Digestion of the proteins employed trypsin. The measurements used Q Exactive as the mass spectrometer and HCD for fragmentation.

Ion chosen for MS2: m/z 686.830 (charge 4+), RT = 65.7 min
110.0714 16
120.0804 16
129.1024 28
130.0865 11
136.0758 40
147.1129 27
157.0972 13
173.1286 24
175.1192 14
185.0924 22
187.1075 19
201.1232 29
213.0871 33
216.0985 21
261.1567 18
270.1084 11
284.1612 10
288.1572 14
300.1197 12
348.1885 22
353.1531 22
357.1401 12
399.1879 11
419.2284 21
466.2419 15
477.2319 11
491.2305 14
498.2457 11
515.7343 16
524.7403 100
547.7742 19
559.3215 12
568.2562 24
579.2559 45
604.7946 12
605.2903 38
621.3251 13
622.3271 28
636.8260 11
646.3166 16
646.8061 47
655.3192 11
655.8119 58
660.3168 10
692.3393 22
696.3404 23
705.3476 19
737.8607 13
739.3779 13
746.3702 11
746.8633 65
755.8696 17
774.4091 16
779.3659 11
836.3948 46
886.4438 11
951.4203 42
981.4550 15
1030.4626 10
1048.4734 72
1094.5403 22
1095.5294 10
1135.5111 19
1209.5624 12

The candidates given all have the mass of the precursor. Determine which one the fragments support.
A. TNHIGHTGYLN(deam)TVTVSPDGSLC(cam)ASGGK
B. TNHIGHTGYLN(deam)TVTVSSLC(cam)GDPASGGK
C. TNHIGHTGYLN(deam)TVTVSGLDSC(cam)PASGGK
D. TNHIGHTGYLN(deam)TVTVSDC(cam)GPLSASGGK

A
The counts of b and y ions that match are 26 for A, 21 for B, 21 for C and 21 for D.

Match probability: 0.95
Peak annotations: 110.07 [immonium H], 129.10 [y1-H2O], 130.09 [y1-NH3], 136.08 [immonium Y], 147.11 [y1], 157.10 [int SP-CO], 173.13 [int TV-CO], 185.09 [int SP], 187.11 [y2-NH3], 201.12 [int TV], 213.09 [int PD], 216.10 [b2], 261.16 [y3], 270.11 [int PDG], 284.16 [int VSP], 288.16 [int TVS], 300.12 [int SPD], 348.19 [y4], 353.15 [b3], 357.14 [int SPDG], 399.19 [int VSPD], 419.23 [y5], 466.24 [b4], 491.23 [b9^2], 515.73 [y11-H2O^2], 524.74 [y11^2], 547.77 [b10^2], 568.26 [y12^2], 579.26 [y6], 605.29 [b11^2], 646.81 [b12-H2O^2], 655.81 [b12^2], 660.32 [b6], 692.34 [y7], 696.34 [b13-H2O^2], 705.35 [b13^2], 746.86 [b14-H2O^2], 755.87 [b14^2], 779.37 [y8], 836.39 [y9], 951.42 [y10], 981.46 [b9], 1030.46 [y11-H2O], 1048.47 [y11], 1094.54 [b10], 1135.51 [y12], 1209.56 [b11]